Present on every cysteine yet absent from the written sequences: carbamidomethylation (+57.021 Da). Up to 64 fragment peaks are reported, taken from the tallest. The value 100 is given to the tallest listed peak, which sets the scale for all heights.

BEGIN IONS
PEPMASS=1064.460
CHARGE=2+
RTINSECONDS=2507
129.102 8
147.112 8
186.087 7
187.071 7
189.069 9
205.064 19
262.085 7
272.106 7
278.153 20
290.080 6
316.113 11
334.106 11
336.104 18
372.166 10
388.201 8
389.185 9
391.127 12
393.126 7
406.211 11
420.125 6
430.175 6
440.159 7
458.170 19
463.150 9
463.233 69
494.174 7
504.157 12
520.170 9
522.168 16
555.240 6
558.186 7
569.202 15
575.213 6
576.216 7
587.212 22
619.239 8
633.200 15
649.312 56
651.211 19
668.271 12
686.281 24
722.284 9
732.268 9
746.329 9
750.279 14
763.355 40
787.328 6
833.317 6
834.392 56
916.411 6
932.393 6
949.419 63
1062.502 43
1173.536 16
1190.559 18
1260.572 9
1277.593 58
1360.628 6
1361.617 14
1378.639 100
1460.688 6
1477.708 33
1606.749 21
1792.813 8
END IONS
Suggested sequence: M[Oxidation]GMGEEVTSQIDANWGQMK - strong or MGM[Oxidation]GEEVTSQIDANWGQMK - very weak
Too few site-determining ions to place the modification firmly.
Modifications: oxidation on M1
Explained intensity: 87%
Backbone bonds with an ion: 17 of 18
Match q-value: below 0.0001
Residues the ladder does not order: M1-G2
Identified fragments (first sequence):
147.112,y1
278.153,y2
406.211,y3
463.233,y4
649.312,y5
763.355,y6
834.392,y7
949.419,y8
1062.502,y9
1190.559,y10
1277.593,y11
1378.639,y12
1477.708,y13
1606.749,y14
1792.813,y16
205.064,b2
336.104,b3
393.126,b4
522.168,b5
651.211,b6
750.279,b7
129.102,y1-H2O
388.201,y3-H2O
389.185,y3-NH3
746.329,y6-NH3
932.393,y8-NH3
1173.536,y10-NH3
1260.572,y11-NH3
1360.628,y12-H2O
1361.617,y12-NH3
1460.688,y13-NH3
272.106,b3-CH4SO
458.170,b5-CH4SO
504.157,b5-H2O
587.212,b6-CH4SO
633.200,b6-H2O
686.281,b7-CH4SO
732.268,b7-H2O
787.328,b8-CH4SO
833.317,b8-H2O
494.174,a5
722.284,a7
186.087,internal AN
187.071,internal GE
189.069,internal GM
316.113,internal GEE
372.166,internal ANW

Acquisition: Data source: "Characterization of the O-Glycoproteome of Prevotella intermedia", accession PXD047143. The sample was taken from Prevotella intermedia ATCC 25611 = DSM 20706. Cells lysed and fractionated; SDS-PAGE into 12 gel segments, in-gel trypsin digestion; Dionex UHPLC with Orbitrap Fusion Lumos, FAIMS, HCD/CID/ETD/EThcD. The sample: strain: ATCC 25611. Digested with trypsin. The mass spectrometer was Orbitrap Fusion Lumos.